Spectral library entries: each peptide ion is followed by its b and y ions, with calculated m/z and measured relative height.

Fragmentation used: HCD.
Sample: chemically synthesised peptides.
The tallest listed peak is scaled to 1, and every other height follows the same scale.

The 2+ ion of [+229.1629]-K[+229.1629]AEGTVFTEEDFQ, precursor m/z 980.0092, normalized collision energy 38
147.076:0.78 = y1
294.145:0.29 = y2
522.826:1.00 = b6++
587.428:0.63 = b1
596.361:0.61 = b7++
646.884:0.31 = b8++
658.465:0.14 = b2
711.406:0.22 = b9++
775.927:0.16 = b10++
787.508:0.20 = b3
833.440:0.46 = b11++
844.529:0.17 = b4
945.577:0.47 = b5
1044.645:0.23 = b6
1191.714:0.15 = b7
1292.761:0.05 = b8

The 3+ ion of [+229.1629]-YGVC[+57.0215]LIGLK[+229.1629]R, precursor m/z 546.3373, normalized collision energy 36
175.119:0.70 = y1
323.234:0.04 = y3++
351.745:0.14 = y4++
393.234:0.23 = b1
408.287:0.11 = y5++
450.255:0.18 = b2
464.829:0.10 = y6++
544.844:0.21 = y7++
549.323:0.69 = b3
594.378:0.07 = y8++
622.889:0.88 = y9++
702.482:0.29 = y4
709.354:1.00 = b4
731.946:0.82 = b9++
815.566:0.17 = y5
822.438:0.79 = b5
928.651:0.08 = y6
935.522:0.21 = b6
992.544:0.16 = b7
1088.681:0.20 = y7
1105.628:0.10 = b8
1244.771:0.07 = y9

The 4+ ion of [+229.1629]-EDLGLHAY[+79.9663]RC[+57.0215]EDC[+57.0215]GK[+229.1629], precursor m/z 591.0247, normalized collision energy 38
297.168:0.05 = y3++
359.213:0.07 = b1
376.276:0.18 = y1
433.297:0.37 = y2
447.748:0.21 = b6++
455.557:0.02 = b9+++
474.240:0.81 = b2
483.266:0.05 = b7++
508.900:0.11 = b10+++
535.556:0.80 = y10+++
551.915:0.06 = b11+++
573.251:0.05 = y11+++
577.268:0.06 = y7++
587.324:0.12 = b3
590.257:0.24 = b12+++
592.258:0.05 = y12+++
593.328:0.43 = y3
604.781:0.05 = b8++
629.953:0.21 = y13+++
643.601:0.02 = b13+++
644.345:0.87 = b4
662.608:0.02 = b14+++
668.295:0.03 = y14+++
682.832:0.03 = b9++
698.783:0.30 = y8++
708.355:0.13 = y4
734.302:1.00 = y9++
757.429:0.64 = b5
762.847:0.07 = b10++
802.831:0.28 = y10++
837.397:0.02 = y5
859.373:0.02 = y11++
884.882:0.04 = b12++
887.884:0.03 = y12++

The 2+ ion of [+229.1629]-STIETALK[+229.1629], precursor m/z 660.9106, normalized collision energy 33
317.202:0.55 = b1
376.276:1.00 = y1
418.250:0.63 = b2
489.360:0.52 = y2
531.334:0.51 = b3
560.397:0.45 = y3
761.424:0.45 = b5
790.487:0.72 = y5
832.461:0.68 = b6
903.571:0.33 = y6
945.545:0.54 = b7
1004.619:0.38 = y7

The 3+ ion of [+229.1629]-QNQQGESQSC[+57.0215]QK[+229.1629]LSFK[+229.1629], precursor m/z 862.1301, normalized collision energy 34
358.229:1.00 = b1
376.276:0.67 = y1
472.272:0.33 = b2
523.344:0.33 = y2
600.330:0.33 = b3
610.376:1.00 = y3
723.460:0.67 = y4
835.969:0.67 = y10++
914.453:0.33 = b6
929.001:0.33 = y12++
931.465:0.33 = b12++
1114.081:0.33 = y15++

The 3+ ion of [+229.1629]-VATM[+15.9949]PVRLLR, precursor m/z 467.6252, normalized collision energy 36
175.119:0.96 = y1
279.198:0.02 = y4++
288.203:0.12 = y2
328.732:0.02 = y5++
329.239:0.34 = b1
377.258:0.30 = y6++
400.276:0.52 = b2
401.287:0.36 = y3
500.794:0.09 = b7++
501.323:1.00 = b3
536.818:0.03 = y9++
557.336:0.04 = b8++
613.878:0.04 = b9++
648.359:0.16 = b4
753.509:0.08 = y6

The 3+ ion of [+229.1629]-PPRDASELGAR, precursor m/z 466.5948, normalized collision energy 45
175.119:1.00 = y1
246.156:0.06 = y2
290.692:0.09 = b3++
303.178:0.30 = y3
348.206:0.56 = b4++
383.724:0.06 = b5++
416.262:0.46 = y4
427.240:0.17 = b6++
491.761:0.33 = b7++
545.304:0.13 = y5
548.303:0.06 = b8++
576.814:0.06 = b9++
632.336:0.16 = y6
695.404:0.08 = b4
703.373:0.35 = y7
766.441:0.03 = b5
818.400:0.14 = y8
853.473:0.03 = b6
982.516:0.08 = b7

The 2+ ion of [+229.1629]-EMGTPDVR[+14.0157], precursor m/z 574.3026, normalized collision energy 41
189.135:0.28 = y1
288.203:1.00 = y2
359.213:0.17 = b1
490.253:0.06 = b2
500.283:0.02 = y4
547.275:0.08 = b3
648.322:0.13 = b4
658.352:0.01 = y6
789.392:0.03 = y7
860.402:0.17 = b6

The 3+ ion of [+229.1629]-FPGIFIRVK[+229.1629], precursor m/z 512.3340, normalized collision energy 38
316.226:0.02 = y3++
372.768:0.04 = y4++
376.276:0.34 = y1
377.239:0.44 = b1
446.303:0.02 = y5++
475.344:0.33 = y2
502.845:0.02 = y6++
530.829:0.16 = b7++
531.313:0.27 = b3
579.882:1.00 = y8++
631.445:0.01 = y3
644.397:0.27 = b4
791.465:0.13 = b5
891.598:0.01 = y5
904.549:0.02 = b6
1158.756:0.03 = y8